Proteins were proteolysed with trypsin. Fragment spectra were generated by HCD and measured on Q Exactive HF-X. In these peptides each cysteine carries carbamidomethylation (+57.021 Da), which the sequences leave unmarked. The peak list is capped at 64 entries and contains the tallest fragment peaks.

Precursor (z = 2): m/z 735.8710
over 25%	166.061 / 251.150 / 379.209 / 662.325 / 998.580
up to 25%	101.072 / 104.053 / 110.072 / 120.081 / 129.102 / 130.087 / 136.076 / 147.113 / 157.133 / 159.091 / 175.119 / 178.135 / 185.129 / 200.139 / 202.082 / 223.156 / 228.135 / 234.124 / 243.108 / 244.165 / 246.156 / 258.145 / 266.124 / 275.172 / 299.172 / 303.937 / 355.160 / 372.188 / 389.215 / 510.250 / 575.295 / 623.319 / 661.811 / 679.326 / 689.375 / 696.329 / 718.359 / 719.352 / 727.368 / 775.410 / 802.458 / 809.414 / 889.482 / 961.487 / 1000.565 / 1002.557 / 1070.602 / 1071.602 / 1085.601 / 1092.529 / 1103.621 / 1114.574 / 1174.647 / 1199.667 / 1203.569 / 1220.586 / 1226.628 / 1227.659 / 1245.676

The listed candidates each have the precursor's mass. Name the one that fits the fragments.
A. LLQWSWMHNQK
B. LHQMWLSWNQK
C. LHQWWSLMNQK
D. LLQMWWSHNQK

LHQMWLSWNQK, listed as B.

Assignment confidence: 0.99
Peak labels:
ion	m/z
Imm-Q	101.072
Imm-M	104.053
Imm-H	110.072
y1-H2O	129.102
y1-NH3	130.087
y1	147.113
Imm-W	159.091
a2	223.156
int(NQ)	243.108
b2	251.150
y2-NH3	258.145
int(HQ)	266.124
y2	275.172
y3-NH3	372.188
b3	379.209
y3	389.215
b4	510.250
y4	575.295
y5	662.325
y10²⁺	679.326
b5	696.329
y6	775.410
b6	809.414
y7	961.487
y8	1092.529
y9-NH3	1203.569
y9	1220.586